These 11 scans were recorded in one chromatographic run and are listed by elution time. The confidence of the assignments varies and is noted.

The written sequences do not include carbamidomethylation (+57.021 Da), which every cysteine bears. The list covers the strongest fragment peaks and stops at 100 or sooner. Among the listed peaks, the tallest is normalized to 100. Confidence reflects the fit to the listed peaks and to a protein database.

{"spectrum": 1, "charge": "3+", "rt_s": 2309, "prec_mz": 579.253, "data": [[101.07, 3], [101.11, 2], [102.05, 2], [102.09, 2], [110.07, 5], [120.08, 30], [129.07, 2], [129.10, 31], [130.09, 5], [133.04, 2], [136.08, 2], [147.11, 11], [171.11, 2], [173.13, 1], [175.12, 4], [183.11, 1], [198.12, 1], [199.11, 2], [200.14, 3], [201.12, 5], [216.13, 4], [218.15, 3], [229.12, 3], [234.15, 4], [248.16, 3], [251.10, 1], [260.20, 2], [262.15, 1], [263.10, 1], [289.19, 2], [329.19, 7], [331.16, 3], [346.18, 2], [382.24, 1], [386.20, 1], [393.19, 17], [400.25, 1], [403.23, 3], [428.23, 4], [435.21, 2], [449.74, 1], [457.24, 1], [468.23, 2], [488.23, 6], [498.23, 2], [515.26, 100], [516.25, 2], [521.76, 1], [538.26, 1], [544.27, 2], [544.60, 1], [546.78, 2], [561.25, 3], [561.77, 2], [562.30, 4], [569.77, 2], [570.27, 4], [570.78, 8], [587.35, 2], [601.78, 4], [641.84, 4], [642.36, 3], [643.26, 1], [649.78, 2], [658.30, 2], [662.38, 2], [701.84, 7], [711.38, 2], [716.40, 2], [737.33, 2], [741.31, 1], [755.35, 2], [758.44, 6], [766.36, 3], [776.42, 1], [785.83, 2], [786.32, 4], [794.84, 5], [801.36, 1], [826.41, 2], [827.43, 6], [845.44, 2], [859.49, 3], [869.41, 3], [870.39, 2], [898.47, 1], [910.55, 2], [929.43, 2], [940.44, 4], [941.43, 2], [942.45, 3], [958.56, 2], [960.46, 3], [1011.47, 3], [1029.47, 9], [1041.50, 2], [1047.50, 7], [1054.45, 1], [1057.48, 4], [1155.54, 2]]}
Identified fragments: none made
Hits: unknown

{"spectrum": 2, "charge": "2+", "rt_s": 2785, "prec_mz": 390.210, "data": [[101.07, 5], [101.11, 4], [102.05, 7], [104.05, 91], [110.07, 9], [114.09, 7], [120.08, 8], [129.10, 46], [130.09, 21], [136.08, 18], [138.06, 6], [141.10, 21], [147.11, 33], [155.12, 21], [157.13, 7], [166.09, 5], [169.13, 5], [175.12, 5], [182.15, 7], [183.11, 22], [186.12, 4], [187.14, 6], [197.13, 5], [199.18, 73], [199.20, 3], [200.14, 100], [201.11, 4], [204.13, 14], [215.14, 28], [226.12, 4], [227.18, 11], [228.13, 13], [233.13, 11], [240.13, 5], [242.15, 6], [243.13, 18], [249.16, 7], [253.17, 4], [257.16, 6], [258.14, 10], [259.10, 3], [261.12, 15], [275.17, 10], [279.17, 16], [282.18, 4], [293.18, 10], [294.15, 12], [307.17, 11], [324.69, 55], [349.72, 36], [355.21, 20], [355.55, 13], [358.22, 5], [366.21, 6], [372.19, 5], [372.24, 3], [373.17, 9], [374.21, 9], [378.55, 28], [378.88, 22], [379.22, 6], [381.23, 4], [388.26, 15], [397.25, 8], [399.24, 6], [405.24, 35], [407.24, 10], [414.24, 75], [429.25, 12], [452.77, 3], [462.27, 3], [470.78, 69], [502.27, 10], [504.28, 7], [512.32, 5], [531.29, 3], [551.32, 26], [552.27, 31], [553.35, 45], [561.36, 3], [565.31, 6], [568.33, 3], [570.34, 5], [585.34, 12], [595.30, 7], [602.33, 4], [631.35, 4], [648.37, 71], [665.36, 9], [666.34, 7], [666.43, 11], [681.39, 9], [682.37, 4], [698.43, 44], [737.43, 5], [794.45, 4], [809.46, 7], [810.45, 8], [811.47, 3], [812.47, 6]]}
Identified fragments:
y1	147.11
y4	388.26
y6	666.34
b2	261.12
y1-H2O	129.10
y1-NH3	130.09
y5-NH3	502.27
y6-CH4SO	602.33
b2-CH4SO	197.13
a2	233.13
immonium K	101.11
immonium M	104.05
Hits: {"IM(+15.99)MGALK": "40%", "something unlisted": "60%"}

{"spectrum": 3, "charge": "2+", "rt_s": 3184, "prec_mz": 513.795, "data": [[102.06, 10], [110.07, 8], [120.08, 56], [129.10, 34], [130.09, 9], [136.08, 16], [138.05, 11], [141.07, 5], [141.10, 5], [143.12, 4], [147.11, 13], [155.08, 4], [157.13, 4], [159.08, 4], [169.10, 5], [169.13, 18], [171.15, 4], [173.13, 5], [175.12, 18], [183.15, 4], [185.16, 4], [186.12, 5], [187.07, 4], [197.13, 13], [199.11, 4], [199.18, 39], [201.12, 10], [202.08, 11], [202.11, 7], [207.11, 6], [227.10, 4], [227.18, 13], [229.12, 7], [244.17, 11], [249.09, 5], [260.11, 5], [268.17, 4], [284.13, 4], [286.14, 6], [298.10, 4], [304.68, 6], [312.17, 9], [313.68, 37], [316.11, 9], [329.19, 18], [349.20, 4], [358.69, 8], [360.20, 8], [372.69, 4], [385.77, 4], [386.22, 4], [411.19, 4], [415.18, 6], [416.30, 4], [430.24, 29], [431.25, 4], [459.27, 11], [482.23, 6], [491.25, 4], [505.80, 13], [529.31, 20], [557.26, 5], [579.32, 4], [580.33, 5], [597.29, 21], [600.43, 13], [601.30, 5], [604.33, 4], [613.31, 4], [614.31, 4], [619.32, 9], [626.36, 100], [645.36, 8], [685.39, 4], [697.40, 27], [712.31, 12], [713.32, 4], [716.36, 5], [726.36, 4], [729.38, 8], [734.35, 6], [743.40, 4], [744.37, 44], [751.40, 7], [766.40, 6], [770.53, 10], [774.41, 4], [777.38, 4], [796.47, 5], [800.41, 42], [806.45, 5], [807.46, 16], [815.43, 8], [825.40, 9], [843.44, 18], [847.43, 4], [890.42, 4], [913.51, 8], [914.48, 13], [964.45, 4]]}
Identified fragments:
y1	147.11
y2	244.17
y6	729.38
y7	800.41
b2	227.18
y1-H2O	129.10
y1-NH3	130.09
b7-NH3	766.40
a2	199.18
immonium E	102.06
Hits: {"LLAEENLPK": "70%", "something unlisted": "30%"}
Likely also present: GKGAPEGFVAPVTPGR (3+), giving y1 175.12, b2 186.12, y3 329.19, y4 430.24, y5 529.31, y6 626.36, y7 697.40, b8 744.37, y8 796.47, b9 843.44

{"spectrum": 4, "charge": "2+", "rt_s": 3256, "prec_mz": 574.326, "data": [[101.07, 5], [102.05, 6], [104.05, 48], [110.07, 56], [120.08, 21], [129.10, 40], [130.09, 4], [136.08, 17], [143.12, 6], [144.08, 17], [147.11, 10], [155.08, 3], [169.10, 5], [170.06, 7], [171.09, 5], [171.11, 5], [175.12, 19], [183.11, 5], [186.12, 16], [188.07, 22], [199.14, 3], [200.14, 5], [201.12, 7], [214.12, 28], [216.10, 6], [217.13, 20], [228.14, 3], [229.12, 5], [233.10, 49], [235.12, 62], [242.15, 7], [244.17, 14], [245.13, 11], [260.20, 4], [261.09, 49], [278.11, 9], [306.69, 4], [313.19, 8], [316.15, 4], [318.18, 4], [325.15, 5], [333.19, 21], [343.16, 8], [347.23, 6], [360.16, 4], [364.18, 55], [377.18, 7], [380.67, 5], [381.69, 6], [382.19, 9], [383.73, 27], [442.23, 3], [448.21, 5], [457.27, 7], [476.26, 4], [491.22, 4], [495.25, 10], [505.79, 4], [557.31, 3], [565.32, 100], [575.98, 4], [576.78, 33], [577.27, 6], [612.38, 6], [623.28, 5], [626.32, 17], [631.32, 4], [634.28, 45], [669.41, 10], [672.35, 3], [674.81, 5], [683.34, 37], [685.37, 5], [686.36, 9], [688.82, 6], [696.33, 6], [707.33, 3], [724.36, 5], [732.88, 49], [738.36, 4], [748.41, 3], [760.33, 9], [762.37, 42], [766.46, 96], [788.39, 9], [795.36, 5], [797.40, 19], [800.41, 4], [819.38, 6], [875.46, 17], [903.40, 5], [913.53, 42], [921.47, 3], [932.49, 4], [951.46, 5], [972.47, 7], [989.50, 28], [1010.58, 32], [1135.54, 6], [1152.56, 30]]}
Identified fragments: none made
Hits: not identified

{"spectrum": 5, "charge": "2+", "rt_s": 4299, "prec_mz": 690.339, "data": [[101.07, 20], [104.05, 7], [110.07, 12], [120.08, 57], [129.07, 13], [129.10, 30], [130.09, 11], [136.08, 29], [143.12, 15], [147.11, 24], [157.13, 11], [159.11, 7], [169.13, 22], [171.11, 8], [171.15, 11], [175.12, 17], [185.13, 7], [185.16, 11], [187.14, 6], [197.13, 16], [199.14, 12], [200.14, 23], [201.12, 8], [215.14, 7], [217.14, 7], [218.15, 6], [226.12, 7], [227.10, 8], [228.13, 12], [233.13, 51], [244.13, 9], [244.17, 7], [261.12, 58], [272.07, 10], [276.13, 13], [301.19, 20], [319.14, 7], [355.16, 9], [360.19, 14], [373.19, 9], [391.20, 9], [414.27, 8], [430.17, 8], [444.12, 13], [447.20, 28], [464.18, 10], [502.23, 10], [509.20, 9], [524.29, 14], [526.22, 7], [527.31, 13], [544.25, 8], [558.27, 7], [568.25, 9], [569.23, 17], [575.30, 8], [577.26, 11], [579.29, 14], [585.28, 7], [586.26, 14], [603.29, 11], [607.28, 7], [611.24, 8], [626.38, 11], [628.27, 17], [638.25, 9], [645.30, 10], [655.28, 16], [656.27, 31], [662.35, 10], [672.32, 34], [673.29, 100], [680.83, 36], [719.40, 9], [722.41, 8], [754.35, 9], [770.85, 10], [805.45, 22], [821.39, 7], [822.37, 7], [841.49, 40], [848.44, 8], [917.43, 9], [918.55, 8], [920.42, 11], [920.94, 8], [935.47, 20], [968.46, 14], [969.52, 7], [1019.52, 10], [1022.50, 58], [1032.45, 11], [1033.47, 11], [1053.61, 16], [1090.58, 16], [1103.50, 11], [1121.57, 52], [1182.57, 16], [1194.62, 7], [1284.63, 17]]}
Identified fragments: none made
Hits: no confident match

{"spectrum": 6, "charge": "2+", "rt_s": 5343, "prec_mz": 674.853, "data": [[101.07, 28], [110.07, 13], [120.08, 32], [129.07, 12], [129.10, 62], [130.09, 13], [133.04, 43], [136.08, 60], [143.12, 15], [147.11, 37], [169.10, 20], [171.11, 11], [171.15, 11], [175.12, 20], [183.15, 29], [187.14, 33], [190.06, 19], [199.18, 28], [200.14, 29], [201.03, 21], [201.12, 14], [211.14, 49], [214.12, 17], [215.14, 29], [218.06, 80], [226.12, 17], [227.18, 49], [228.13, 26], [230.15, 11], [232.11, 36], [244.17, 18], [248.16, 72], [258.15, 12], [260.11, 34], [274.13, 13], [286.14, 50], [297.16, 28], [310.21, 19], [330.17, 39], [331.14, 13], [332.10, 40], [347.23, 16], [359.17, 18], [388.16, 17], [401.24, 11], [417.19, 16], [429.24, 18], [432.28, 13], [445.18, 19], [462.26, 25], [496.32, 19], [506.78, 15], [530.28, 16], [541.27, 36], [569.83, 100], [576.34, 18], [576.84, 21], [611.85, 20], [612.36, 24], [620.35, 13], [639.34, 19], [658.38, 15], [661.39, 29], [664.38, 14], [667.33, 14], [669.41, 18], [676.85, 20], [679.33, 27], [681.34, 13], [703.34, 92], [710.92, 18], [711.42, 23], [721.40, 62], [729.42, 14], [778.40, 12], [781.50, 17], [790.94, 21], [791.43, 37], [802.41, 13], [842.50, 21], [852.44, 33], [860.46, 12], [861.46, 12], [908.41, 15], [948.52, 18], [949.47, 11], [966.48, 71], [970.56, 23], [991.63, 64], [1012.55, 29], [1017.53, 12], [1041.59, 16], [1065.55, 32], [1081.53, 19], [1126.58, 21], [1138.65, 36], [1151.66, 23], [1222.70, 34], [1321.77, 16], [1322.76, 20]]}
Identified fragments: none made
Hits: unassigned
Several fragments fit a peptide of similar m/z: GCNLCVVACPLHVIALTK (3+), giving y1 147.11, b2 218.06, y2 248.16, b3 332.10, y4 432.28, y9 991.63, y10 1151.66, y11 1222.70, y12 1321.77

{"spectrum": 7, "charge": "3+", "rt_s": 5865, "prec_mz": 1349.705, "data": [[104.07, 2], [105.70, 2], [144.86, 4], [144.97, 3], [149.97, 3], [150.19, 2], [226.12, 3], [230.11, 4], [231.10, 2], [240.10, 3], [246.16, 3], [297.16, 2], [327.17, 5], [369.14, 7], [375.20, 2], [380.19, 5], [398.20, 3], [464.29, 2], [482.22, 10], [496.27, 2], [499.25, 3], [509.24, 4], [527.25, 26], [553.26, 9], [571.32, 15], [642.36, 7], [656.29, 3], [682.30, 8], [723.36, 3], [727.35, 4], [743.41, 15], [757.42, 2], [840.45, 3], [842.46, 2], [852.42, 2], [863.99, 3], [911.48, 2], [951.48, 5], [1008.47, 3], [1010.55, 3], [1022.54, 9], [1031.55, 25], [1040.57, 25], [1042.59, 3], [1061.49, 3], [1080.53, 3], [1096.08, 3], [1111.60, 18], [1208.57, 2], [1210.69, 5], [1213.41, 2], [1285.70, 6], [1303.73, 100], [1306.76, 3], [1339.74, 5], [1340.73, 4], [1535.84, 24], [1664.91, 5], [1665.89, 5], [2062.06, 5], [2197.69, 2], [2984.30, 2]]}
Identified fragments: none made
Hits: unknown

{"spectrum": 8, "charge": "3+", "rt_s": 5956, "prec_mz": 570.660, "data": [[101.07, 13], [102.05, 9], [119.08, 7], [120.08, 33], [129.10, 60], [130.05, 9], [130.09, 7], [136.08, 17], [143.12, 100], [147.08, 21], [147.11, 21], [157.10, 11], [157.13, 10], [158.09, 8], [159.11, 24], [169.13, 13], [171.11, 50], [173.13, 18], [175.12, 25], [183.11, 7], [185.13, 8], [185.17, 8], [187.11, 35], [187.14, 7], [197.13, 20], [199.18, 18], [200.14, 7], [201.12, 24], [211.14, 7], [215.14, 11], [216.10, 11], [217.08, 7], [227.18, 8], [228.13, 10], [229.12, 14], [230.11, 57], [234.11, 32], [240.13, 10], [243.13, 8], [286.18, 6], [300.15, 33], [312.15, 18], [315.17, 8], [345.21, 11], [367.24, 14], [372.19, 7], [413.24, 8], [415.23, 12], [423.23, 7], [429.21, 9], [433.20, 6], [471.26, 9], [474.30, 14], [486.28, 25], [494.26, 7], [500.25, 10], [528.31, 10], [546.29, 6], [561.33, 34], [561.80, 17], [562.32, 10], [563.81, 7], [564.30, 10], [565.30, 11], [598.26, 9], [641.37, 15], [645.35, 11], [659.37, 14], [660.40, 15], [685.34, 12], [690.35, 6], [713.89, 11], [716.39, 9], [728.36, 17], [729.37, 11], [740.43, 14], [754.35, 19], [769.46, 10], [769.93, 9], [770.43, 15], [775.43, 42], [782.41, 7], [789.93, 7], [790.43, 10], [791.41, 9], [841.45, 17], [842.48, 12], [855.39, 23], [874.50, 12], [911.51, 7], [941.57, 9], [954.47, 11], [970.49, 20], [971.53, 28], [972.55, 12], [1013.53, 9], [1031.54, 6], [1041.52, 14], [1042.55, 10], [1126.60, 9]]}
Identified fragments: none made
Hits: no confident match

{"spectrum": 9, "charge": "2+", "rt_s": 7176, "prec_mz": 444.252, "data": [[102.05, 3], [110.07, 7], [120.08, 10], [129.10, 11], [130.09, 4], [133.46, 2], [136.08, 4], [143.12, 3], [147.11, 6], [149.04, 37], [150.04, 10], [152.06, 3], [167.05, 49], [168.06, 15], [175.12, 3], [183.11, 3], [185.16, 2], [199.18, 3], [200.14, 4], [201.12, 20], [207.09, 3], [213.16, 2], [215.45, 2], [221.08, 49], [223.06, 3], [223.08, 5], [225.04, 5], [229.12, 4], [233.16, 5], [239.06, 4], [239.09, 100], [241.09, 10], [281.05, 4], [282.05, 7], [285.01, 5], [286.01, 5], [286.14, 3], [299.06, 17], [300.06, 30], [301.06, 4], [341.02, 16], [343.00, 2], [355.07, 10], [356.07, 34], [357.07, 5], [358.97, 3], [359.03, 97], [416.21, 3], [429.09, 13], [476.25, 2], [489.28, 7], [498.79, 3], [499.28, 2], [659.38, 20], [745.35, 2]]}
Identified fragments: none made
Hits: not identified

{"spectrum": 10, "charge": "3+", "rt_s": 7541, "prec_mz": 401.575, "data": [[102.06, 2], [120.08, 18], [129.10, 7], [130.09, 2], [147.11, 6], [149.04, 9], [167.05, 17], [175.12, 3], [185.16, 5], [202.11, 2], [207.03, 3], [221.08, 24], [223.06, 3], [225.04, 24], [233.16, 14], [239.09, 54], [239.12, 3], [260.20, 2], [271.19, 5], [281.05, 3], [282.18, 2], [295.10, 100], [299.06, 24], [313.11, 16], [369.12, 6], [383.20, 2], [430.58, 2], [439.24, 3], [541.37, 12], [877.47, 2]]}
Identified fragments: none made
Hits: no reliable match

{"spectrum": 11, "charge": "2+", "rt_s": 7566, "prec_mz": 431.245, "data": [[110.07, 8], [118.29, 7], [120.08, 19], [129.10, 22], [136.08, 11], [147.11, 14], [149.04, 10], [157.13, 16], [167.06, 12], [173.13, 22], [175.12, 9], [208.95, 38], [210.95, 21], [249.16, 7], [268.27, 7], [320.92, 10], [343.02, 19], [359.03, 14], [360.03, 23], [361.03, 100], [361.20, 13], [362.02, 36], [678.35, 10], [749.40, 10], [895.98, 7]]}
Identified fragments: none made
Hits: not identified

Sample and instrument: Digested with trypsin. The fragmentation method was HCD, and the measurements were made on Orbitrap Exploris 480.